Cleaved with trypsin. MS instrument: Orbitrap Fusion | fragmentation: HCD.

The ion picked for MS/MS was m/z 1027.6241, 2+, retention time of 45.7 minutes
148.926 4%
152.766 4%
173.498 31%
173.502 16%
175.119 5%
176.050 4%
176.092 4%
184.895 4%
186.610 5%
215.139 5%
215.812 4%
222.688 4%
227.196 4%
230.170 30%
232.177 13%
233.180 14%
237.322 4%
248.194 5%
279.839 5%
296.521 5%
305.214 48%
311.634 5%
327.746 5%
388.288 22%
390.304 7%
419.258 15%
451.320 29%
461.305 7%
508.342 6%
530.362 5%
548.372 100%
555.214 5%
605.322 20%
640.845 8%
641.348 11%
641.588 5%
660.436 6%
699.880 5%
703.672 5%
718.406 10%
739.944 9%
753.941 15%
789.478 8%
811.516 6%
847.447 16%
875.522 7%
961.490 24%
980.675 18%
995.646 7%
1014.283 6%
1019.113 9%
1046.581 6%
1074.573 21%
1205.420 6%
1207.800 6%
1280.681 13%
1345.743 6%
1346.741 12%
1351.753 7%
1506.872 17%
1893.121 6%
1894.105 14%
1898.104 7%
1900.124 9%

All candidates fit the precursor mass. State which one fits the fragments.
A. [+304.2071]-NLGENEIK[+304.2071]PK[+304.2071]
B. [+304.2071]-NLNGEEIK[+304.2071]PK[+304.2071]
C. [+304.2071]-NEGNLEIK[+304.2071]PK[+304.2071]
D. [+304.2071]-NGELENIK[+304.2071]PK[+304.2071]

(D)
Looking at matched b and y ions, we get 9 for A, 8 for B, 9 for C and 12 for D.

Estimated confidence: near certain, 99%
Fragment ions:
- y2, 548.372
- cleaved tag, 305.214
- y1, 451.320
- b6, 961.490
- b7, 1074.573
- b3, 605.322
- y3, 980.675
- b8, 1506.872
- b5, 847.447
- b1, 419.258
- b8^2, 753.941
- b4, 718.406
- parent-NH3^2, 1019.113
- internal ENIK[+304.2071], 789.478
- internal NIK[+304.2071], 660.436
- a7, 1046.581
- y5, 1207.800
- y2-H2O, 530.362